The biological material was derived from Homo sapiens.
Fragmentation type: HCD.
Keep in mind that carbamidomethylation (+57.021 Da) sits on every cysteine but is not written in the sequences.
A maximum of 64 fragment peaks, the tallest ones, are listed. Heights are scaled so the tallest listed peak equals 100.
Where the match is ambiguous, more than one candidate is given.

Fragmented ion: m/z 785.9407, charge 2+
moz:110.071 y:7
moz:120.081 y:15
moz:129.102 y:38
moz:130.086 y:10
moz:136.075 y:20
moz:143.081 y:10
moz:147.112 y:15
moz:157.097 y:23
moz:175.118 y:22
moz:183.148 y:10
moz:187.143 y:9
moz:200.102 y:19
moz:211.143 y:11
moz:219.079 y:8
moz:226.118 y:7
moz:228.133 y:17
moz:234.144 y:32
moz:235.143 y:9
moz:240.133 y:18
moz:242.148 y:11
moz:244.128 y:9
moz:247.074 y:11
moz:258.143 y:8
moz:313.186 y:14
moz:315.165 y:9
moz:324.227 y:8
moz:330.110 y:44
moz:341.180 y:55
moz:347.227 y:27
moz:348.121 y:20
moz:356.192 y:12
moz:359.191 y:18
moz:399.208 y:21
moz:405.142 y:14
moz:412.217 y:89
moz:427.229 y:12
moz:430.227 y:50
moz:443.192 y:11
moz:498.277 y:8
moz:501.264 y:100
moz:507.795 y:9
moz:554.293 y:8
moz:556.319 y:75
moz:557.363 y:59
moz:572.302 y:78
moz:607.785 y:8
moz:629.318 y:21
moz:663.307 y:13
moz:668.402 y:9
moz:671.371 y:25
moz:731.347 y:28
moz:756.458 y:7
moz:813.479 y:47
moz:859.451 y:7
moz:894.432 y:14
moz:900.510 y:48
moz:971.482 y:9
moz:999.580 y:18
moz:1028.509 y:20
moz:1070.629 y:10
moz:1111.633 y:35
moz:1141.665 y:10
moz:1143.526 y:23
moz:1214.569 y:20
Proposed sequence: [+43.0058]-TLTAAAVSGAQPILSK [99%]
Molecular formula: C68H119N19O23 | Share of listed intensity explained: 59% | Taxon: Homo sapiens
Matched peaks: 129.10 = y1-H2O; 130.09 = y1-NH3; 143.08 = int AA; 147.11 = y1; 183.15 = int PI-CO; 200.10 = int AQ; 211.14 = int PI; 226.12 = int QP; 234.14 = y2; 240.13 = b2-H2O; 242.15 = int AAV; 244.13 = int TAA; 258.14 = b2; 313.19 = int AAAV; 315.17 = int TAAA; 324.23 = int PIL; 341.18 = b3-H2O; 347.23 = y3; 359.19 = b3; 412.22 = b4-H2O; 430.23 = b4; 501.26 = b5; 554.29 = b6-H2O; 557.36 = y5; 572.30 = b6; 671.37 = b7; 756.46 = y7; 813.48 = y8; 900.51 = y9; 999.58 = y10